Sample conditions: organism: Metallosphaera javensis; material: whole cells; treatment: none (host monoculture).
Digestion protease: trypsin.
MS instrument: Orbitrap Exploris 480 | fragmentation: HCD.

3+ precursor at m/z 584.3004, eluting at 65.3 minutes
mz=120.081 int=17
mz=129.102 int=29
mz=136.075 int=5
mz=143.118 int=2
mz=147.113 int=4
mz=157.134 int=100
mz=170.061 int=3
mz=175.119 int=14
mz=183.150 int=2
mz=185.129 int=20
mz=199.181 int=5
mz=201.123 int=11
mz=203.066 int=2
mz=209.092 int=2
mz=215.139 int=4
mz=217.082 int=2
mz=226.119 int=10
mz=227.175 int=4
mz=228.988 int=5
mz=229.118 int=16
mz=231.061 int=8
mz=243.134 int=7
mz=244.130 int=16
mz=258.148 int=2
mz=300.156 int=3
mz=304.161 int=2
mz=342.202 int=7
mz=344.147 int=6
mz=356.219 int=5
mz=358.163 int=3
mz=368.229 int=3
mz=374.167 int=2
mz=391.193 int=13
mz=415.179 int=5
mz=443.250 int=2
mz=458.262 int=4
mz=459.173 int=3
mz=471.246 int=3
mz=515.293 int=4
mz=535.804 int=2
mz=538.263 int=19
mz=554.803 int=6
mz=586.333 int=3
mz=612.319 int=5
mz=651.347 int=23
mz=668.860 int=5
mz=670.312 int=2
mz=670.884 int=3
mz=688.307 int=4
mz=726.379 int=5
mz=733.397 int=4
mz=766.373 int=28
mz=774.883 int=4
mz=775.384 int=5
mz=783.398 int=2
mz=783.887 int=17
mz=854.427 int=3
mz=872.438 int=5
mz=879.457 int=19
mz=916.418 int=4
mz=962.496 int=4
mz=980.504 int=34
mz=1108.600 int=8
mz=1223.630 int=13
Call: AIDDIDKTIN[+0.9840]LFSER
ID confidence: 99%
Mods: deamidation on N10
Formula: C76H123N19O28
Intensity explained: 79%
Neutral mass: 1749.879 Da
Order not fixed by the main ion series: A1-I2
Explained peaks:
imm(F)	120.08
a2	157.13
y1	175.12
b2	185.13
int ID-28	201.12
int DD-28	203.07
int TI	215.14
int SE	217.08
int ID	229.12
int DD	231.06
int DK	244.13
b3	300.16
y2	304.16
int IN[+0.9840]L	342.20
int IDD	344.15
y3-17	374.17
y3	391.19
b4	415.18
int TIN[+0.9840]L	443.25
int IDKT	458.26
int DDID	459.17
y4	538.26
y9^2	554.80
y10^2	612.32
y5	651.35
y11^2	668.86
y12^2	726.38
y6	766.37
y13-18^2	774.88
y13-18^2 13C	775.38
y13^2	783.89
b8-18	854.43
b8	872.44
y7	879.46
y8-18	962.50
y8	980.50
y9	1108.60
y10	1223.63